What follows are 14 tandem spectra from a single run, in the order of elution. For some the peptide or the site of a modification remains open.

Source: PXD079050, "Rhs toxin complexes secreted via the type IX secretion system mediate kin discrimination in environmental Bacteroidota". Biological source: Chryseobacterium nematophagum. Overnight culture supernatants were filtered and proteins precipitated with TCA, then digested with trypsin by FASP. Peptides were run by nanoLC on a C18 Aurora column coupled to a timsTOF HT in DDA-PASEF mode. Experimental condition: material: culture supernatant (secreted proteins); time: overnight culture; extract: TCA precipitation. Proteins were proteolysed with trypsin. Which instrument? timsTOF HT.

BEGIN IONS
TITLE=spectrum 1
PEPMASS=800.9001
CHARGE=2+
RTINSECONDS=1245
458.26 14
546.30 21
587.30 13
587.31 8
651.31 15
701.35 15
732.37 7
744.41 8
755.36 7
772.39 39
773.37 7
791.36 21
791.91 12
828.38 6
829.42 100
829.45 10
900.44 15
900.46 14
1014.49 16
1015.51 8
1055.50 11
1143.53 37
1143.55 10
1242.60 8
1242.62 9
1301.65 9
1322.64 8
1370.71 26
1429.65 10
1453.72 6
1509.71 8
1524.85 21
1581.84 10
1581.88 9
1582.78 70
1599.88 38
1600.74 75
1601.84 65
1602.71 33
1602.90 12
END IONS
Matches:
1. EKTVM[Oxidation]VGGAAM[Oxidation]YPSK [60%]
Assignments: 1143.53 y11; 458.26 b4; 1242.60 y12; 1453.72 y14-H2O

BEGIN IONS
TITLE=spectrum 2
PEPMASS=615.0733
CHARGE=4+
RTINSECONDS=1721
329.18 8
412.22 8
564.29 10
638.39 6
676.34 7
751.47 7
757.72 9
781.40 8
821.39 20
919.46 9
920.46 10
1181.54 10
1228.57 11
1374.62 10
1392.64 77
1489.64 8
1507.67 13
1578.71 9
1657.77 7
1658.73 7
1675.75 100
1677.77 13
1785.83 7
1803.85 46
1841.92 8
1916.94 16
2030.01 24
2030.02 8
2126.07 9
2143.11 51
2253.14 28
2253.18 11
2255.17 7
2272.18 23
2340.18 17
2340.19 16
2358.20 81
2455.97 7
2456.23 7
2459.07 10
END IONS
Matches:
1. VSQLLIKPADPNC[Carbamidomethyl]TVC[Carbamidomethyl]KDDRK [99%]
Explained intensity: 75% | Cleavages seen: 13 of 20 | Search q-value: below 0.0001 | Source protein: DUF2147 domain-containing protein (D1631_06540, A0A3M7L9J9) | Residues: 53-73 | Organism: Chryseobacterium nematophagum | Residues whose order the peaks leave open: P11-N12, C13-T14, C16-K21
Assignments: 1675.75 y14; 2358.20 y20; 1392.64 y11; 2143.11 y18; 1803.85 y15; 2253.14 y19-H2O; 821.39 y6; 2340.18 y20-H2O; 1916.94 y16; 1507.67 y12; 1181.54 y9; 920.46 y7; 1374.62 y11-H2O; 757.72 y19 3+; 1578.71 y13; 2126.07 y18-NH3; 329.18 int(SQL); 412.22 int(KPAD); 2030.02 y17; 1489.64 y12-H2O; 1658.73 y14-NH3; 1785.83 y15-H2O; 1657.77 y14-H2O

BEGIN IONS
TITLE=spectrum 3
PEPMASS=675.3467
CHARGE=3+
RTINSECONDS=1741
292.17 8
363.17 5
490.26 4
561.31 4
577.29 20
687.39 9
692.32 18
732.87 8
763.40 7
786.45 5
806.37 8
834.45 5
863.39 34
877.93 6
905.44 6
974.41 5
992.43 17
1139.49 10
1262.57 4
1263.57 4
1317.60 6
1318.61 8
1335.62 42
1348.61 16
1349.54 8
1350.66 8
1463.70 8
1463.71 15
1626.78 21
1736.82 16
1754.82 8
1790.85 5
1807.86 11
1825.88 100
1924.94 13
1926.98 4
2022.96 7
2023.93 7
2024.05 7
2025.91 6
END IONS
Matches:
1. VVAQYKPVFEGNDSTQNK [99%]
Explained intensity: 76% | Cleavages seen: 14 of 17 | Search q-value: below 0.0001 | Residues whose order the peaks leave open: T15-K18
Assignments: 1825.88 y16; 1335.62 y12; 863.39 y8; 1626.78 y14; 577.29 y5; 692.32 y6; 992.43 y9; 1736.82 y15-H2O; 1463.71 y13; 1924.94 y17; 1807.86 y16-H2O; 1139.49 y10; 1318.61 y12-NH3; 1754.82 y15; 806.37 y7; 292.17 int(YK); 1317.60 y12-H2O; 877.93 y15 2+; 974.41 y9-H2O; 363.17 int(AQY); 786.45 b7; 490.26 y4; 561.31 b5

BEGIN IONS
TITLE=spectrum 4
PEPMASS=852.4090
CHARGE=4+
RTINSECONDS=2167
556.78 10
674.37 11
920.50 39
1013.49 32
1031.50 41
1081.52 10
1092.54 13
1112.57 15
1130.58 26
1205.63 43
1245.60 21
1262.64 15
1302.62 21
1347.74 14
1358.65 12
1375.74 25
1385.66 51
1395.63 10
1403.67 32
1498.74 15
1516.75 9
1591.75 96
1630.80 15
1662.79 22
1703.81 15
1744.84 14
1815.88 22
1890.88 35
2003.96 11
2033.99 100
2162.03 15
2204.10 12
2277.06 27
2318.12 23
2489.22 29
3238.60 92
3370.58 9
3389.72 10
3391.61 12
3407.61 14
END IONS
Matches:
1. SHLNHINNTVDGTINNAPVDFNNTHFSTANK [90%]
Explained intensity: 54% | Cleavages seen: 10 of 30 | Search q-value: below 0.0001 | Residues whose order the peaks leave open: S1-T9, P18-V19, D20-K31
Assignments: 1591.75 y14; 1385.66 b13-H2O; 1031.50 b9; 1890.88 y17; 1403.67 b13; 1013.49 b9-H2O; 2277.06 y21; 1130.58 b10; 1815.88 b17; 1662.79 y15; 1245.60 b11; 1302.62 b12; 1703.81 precursor 2+; 2162.03 y20; 1498.74 b14-H2O; 1112.57 b10-H2O; 1630.80 b15; 1744.84 b16; 2003.96 y18; 556.78 b10-H2O 2+; 1081.52 y20 2+; 1395.63 y12; 1516.75 b14

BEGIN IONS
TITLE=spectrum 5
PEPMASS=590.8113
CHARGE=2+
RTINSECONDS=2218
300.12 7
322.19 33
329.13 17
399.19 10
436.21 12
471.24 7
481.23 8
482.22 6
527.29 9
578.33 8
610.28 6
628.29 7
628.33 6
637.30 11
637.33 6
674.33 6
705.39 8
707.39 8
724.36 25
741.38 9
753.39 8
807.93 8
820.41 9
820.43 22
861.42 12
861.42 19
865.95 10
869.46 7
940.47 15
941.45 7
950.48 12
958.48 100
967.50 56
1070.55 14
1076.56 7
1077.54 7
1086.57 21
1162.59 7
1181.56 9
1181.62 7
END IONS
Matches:
1. NVFNQNAVFK [90%]
Explained intensity: 17% | Cleavages seen: 3 of 9 | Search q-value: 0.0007 | Source protein: Uncharacterized protein (D1631_09590, A0A3M7LB99) | Residues: 62-71 | Organism: Chryseobacterium nematophagum | Residues whose order the peaks leave open: N1-V2, N4-Q5, N6-K10
Assignments: 967.50 y8; 820.43 y7; 950.48 y8-NH3; 578.33 y5

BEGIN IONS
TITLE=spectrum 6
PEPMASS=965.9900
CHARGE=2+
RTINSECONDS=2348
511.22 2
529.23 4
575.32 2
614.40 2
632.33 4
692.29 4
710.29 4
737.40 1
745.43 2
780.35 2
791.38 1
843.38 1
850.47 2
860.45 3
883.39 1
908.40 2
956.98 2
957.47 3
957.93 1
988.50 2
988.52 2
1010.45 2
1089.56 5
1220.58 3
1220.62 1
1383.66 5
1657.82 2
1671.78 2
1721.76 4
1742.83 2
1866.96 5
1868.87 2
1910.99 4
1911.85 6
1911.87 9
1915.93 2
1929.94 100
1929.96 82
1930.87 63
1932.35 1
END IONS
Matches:
1. GIHTLSQLATEEM[Oxidation]EISR [90%]
Explained intensity: 4% | Cleavages seen: 4 of 16 | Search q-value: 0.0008 | Residues whose order the peaks leave open: G1-Q7, T10-E11, E12-R17
Assignments: 957.47 precursor-NH3 2+; 780.35 y6; 1742.83 y15-H2O; 1010.45 y8; 850.47 b8; 956.98 precursor-H2O 2+; 737.40 b7
Probable co-eluting peptide: SDGTSVYMTQDLGTAVER (2+, m/z 965.45): 575.32 y5; 632.33 y6; 710.29 b7; 860.45 y8; 1089.56 y10; 1383.66 y12

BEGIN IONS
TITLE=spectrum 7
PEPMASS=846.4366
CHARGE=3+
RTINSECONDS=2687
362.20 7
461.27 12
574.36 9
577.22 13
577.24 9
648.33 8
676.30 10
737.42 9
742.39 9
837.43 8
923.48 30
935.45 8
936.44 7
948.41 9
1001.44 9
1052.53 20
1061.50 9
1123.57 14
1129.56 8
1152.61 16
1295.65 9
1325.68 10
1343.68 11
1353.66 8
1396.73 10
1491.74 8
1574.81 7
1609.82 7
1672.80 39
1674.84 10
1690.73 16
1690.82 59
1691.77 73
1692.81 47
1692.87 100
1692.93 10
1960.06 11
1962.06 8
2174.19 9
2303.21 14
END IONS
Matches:
1. SM[Oxidation]ENVVDKPLLTAAEGEYIVQSK [99%]
Explained intensity: 30% | Cleavages seen: 14 of 22 | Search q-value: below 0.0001 | Source protein: LysM peptidoglycan-binding domain-containing protein (D1632_03620, A0A3M7LFW1) | Residues: 142-164 | Organism: Chryseobacterium nematophagum | Residues whose order the peaks leave open: S1-M2, N4-V5, D7-L10, G16-E17, Q21-K23
Assignments: 923.48 y8; 1052.53 y9; 2303.21 y21; 1123.57 y10; 577.22 b5; 461.27 y4; 1343.68 b12; 1396.73 b13-H2O; 1325.68 b12-H2O; 676.30 b6; 1295.65 y12; 2174.19 y20; 737.42 y6; 574.36 y5; 1129.56 b10; 648.33 y12 2+; 362.20 y3

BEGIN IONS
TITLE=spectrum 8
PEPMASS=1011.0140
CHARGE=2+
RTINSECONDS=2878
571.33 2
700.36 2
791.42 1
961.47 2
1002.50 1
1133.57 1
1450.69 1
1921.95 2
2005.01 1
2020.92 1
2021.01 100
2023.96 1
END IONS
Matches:
1. VPGFAVETSGGEVGNNLFAR [90%]
Explained intensity: 97% | Cleavages seen: 6 of 19 | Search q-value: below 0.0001 | Residues whose order the peaks leave open: P2-V6, T8-S9, E12-V13, G14-R20
Assignments: 2021.01 precursor; 1921.95 y19; 571.33 b6; 700.36 b7; 961.47 y19 2+; 1133.57 y11; 791.42 y7; 1002.50 b11; 1450.69 y14

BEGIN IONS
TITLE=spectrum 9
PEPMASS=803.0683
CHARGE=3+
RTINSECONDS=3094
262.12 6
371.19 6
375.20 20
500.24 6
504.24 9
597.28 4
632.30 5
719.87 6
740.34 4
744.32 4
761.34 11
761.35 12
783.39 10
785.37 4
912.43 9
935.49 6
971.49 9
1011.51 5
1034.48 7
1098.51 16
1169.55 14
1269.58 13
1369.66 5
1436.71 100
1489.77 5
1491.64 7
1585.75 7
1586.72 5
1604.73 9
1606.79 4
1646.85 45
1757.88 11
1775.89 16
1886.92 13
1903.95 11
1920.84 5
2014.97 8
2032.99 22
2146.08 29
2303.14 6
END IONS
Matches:
1. NFLEQEPIPGIAWEYEDTKK [99%]
Explained intensity: 78% | Cleavages seen: 10 of 19 | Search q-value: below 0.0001 | Residues whose order the peaks leave open: N1-F2, P7-I8, P9-I11, Y15-K20
Assignments: 1436.71 y12; 1646.85 y14; 2146.08 y18; 2032.99 y17; 375.20 b3; 1775.89 y15; 1098.51 y8; 1169.55 y9; 1886.92 y16-NH3; 761.35 b6; 1757.88 y15-H2O; 1903.95 y16; 783.39 y6; 971.49 b8; 504.24 b4; 912.43 y7; 2014.97 y17-H2O; 371.19 int(LEQ); 500.24 int(LEQE); 262.12 b2; 632.30 b5; 744.32 b6-NH3; 1606.79 b14-H2O

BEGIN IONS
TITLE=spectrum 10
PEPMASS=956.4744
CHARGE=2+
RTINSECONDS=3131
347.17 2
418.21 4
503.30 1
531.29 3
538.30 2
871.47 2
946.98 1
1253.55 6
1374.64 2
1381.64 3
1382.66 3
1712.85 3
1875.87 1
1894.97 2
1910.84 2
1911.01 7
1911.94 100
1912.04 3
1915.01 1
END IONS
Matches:
1. AQFAIKPDWDSDMLFK [90%]
Explained intensity: 86% | Cleavages seen: 7 of 15 | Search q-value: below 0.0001 | Residues whose order the peaks leave open: A1-Q2, P7-D8, W9-D12, M13-K16
Assignments: 1911.94 precursor; 1253.55 y10; 418.21 b4; 531.29 b5; 1712.85 y14; 1381.64 y11; 538.30 y4; 347.17 b3; 871.47 b8; 1374.64 b12; 503.30 a5

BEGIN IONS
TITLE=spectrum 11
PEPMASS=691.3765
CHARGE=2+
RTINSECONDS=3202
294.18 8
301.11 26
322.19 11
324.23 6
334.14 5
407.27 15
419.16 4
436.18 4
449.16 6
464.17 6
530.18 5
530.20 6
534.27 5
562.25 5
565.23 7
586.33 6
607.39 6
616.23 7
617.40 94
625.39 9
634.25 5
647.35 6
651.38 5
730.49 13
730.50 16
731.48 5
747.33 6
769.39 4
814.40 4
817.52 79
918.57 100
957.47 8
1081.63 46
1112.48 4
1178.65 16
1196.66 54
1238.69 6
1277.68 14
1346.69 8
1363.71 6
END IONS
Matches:
1. NADYTSLPILFK [99%]
Explained intensity: 76% | Cleavages seen: 8 of 11 | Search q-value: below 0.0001 | Source protein: Streptolysin O (D1632_04100, A0A3M7LEK3) | Residues: 398-409 | Organism: Chryseobacterium nematophagum | Residues whose order the peaks leave open: N1-A2, P8-I9, F11-K12
Assignments: 918.57 y8; 617.40 y5; 817.52 y7; 1196.66 y10; 1081.63 y9; 301.11 b3; 1178.65 y10-H2O; 407.27 y3; 730.49 y6; 957.47 b9-H2O; 294.18 y2; 565.23 b5; 464.17 b4; 324.23 int(LPI); 747.33 b7-H2O; 634.25 b6-H2O; 436.18 a4

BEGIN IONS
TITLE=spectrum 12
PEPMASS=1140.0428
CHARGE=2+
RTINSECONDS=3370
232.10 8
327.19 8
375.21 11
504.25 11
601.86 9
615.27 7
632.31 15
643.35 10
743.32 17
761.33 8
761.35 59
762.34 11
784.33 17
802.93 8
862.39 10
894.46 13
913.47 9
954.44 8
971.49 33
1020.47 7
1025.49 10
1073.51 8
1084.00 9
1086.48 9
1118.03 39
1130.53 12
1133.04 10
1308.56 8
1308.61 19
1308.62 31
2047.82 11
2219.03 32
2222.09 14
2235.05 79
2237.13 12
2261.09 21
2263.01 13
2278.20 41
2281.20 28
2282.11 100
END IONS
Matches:
1. NFLEQEPIPGIAWEYEDTK [90%]
Explained intensity: 23% | Cleavages seen: 6 of 18 | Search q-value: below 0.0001 | Residues whose order the peaks leave open: N1-L3, P7-I8, P9-W13, E14-K19
Assignments: 761.35 b6; 971.49 b8; 1308.61 y11; 784.33 y6; 632.31 b5; 375.21 b3; 504.25 b4; 954.44 b8-NH3; 615.27 b5-NH3

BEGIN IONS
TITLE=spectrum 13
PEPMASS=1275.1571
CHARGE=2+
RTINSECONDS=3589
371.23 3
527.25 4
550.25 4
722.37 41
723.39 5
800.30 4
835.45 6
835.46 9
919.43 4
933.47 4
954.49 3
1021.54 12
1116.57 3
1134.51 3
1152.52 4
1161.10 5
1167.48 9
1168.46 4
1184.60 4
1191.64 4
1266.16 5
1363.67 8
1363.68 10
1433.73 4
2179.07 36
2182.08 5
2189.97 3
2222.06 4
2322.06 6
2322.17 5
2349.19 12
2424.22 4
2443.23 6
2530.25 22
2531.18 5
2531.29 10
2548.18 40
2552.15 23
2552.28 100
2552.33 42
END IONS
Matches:
1. SIGIPYNEIENQGIWLPVSEYK [90%]
Explained intensity: 26% | Cleavages seen: 7 of 21 | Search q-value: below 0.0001 | Residues whose order the peaks leave open: S1-I2, G3-I4, P5-E10, N11-Q12, G13-I14, P17-K22
Assignments: 722.37 y6; 2179.07 y18; 2349.19 y20; 1021.54 y8; 835.45 y7; 1266.16 precursor-H2O 2+; 1191.64 y10; 1433.73 y12; 371.23 b4; 1116.57 b10

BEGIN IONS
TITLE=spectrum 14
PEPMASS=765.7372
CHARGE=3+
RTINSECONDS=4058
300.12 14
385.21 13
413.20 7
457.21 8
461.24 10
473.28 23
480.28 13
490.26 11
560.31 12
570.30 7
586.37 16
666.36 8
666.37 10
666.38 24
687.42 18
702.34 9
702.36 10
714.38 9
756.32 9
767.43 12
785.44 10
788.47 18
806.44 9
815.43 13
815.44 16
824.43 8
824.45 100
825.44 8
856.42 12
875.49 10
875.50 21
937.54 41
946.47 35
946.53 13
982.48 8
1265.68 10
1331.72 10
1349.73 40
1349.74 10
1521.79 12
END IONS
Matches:
1. IQFTPDLMPSDILGTSVFSVK [90%]
Explained intensity: 56% | Cleavages seen: 9 of 20 | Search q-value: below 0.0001 | Residues whose order the peaks leave open: I1-T4, P5-D6, P9-I12, S16-V17, F18-K21
Assignments: 824.45 y8; 937.54 y9; 1349.73 y13; 946.47 b8; 666.38 y6; 300.12 int(PSD); 480.28 y4; 815.43 b7; 767.43 y7; 490.26 b4; 1331.72 y13-H2O; 806.44 y8-H2O; 702.34 b6; 457.21 int(PDLM); 666.36 y13-H2O 2+; 570.30 b5-NH3; 413.20 int(PSDI)